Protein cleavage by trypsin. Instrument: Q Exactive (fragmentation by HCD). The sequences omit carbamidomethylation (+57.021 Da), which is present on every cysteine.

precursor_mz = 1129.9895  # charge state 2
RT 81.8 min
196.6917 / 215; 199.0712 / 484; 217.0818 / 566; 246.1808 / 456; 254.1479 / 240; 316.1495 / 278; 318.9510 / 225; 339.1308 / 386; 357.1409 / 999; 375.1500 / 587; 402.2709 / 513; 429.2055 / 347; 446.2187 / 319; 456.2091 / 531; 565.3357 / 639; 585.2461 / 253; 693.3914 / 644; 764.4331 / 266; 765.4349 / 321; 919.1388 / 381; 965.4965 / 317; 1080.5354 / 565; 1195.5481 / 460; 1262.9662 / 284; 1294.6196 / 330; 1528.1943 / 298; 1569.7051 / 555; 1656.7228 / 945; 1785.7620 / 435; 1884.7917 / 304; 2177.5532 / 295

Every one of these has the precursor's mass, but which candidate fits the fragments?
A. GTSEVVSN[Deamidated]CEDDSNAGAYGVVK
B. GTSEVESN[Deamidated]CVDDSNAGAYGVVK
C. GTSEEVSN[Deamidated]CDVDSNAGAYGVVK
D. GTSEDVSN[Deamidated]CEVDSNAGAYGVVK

Answer: B, GTSEVESN[Deamidated]CVDDSNAGAYGVVK. Match counts for b and y ions: 11 for A, 14 for B, 12 for C and 9 for D.

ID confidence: near certain
Fragment ions:
- 246.18: y2
- 402.27: y4
- 565.34: y5
- 693.39: y7
- 764.43: y8
- 965.50: y10
- 1080.54: y11
- 1195.55: y12
- 1294.62: y13
- 1569.71: y15
- 1656.72: y16
- 1785.76: y17
- 1884.79: y18
- 375.15: b4
- 357.14: b4-H2O
- 456.21: b5-H2O
- 585.25: b6-H2O
- 199.07: int(SE-H2O)
- 217.08: int(SE)
- 316.15: int(SEV)